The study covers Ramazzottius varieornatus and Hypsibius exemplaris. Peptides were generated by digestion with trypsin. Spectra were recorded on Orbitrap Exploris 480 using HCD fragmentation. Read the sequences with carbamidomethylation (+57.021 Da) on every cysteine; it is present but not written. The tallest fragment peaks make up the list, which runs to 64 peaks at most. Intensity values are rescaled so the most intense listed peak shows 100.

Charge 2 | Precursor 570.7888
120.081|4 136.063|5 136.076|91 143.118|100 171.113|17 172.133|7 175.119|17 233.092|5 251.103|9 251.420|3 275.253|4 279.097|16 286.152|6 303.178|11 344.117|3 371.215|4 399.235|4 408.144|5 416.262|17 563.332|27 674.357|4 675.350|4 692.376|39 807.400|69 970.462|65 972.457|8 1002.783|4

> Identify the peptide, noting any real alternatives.
GIYDEFLQR
How sure: confident, 99%

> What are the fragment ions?
143.118 -> a2; 136.076 -> imm(Y); 807.400 -> y6; 970.462 -> y7; 692.376 -> y5; 563.332 -> y4; 171.113 -> b2; 416.262 -> y3; 175.119 -> y1; 279.097 -> internal YD; 303.178 -> y2; 251.103 -> internal YD-CO; 286.152 -> y2-NH3; 408.144 -> internal YDE; 120.081 -> imm(F); 399.235 -> y3-NH3; 674.357 -> y5-H2O; 675.350 -> y5-NH3

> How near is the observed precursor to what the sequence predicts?
Computed m/z 570.7878, giving +1.7 ppm error.